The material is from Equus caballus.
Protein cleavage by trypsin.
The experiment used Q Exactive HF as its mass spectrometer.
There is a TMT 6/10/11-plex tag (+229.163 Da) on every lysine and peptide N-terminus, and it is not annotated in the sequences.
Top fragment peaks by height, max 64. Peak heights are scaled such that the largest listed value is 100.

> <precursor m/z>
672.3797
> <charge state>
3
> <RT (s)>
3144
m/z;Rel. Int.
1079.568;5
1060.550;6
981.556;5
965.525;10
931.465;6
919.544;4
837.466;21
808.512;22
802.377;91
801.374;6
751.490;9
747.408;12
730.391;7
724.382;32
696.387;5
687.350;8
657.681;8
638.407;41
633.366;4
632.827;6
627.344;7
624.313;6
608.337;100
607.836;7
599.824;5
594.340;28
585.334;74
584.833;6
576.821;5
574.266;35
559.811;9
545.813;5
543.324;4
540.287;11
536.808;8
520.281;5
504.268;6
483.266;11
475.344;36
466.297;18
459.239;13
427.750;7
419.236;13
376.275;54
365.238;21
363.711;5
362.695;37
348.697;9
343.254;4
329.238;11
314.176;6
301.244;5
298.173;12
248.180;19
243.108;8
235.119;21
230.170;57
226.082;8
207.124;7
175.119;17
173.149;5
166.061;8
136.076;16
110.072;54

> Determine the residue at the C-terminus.
It is lysine (K).

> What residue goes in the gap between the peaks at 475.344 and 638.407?
A gap of 163.063 fits tyrosine (Y), residue mass 163.063.

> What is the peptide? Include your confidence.
VHEELQNQGLYVK
Estimated probability: 0.99
Alternatives: nothing close

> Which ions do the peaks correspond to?
230.17 = intact tag; 110.07 = imm H; 376.28 = y1; 638.41 = y3; 362.70 = b4++; 475.34 = y2; 724.38 = b4; 808.51 = y5; 837.47 = b5; 466.30 = b2; 136.08 = imm Y; 419.24 = b5++; 298.17 = b3++; 483.27 = b6++; 329.24 = b1; 540.29 = b7++; 965.53 = b6; 751.49 = y4; 632.83 = b9++; 624.31 = b9-NH3++; 696.39 = a4; 301.24 = a1; 1079.57 = b7; 919.54 = y6-NH3

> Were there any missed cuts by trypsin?
Zero.

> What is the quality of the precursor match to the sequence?
m/z (calc) = 672.3824; error = -4.0 ppm.

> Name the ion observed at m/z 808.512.
m/z 808.512 is due to y5, that is, the last 5 residues (GLYVK), charge 1+.

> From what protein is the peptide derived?
Neutral alpha-glucosidase AB (GANAB, F7C4H8), residues 501 to 513.